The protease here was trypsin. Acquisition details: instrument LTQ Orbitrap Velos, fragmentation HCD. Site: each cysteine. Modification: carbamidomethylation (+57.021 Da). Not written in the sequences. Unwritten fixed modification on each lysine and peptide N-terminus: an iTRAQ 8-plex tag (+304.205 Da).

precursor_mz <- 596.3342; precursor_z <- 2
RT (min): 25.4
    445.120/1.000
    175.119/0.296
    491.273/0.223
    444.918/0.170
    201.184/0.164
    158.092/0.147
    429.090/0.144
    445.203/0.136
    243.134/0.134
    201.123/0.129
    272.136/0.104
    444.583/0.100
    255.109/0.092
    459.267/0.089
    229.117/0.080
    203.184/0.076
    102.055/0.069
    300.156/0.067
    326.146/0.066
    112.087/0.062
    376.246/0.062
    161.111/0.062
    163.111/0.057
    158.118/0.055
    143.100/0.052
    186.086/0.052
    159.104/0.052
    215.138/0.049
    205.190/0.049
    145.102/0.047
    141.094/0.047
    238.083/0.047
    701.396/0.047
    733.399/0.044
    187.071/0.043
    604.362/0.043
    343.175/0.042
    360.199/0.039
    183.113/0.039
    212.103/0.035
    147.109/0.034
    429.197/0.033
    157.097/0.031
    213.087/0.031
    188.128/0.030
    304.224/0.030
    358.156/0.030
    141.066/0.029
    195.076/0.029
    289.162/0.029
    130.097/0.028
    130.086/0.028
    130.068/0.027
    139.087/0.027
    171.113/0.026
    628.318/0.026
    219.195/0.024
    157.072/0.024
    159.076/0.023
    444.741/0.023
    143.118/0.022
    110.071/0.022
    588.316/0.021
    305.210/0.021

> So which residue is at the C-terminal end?
Arginine [R].

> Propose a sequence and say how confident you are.
ADLEVANR
Probability correct: 99%

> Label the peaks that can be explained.
102.06: imm(E) | 112.09: imm(R-NH3) | 158.09: y1-NH3 | 175.12: y1 | 272.14: y2-NH3 | 289.16: y2 | 300.16: EVA internal | 305.21: whole tag | 343.18: y3-NH3 | 358.16: DLE internal | 360.20: y3 | 376.25: b1 | 459.27: y4 | 491.27: b2 | 588.32: y5 | 604.36: b3 | 701.40: y6 | 733.40: b4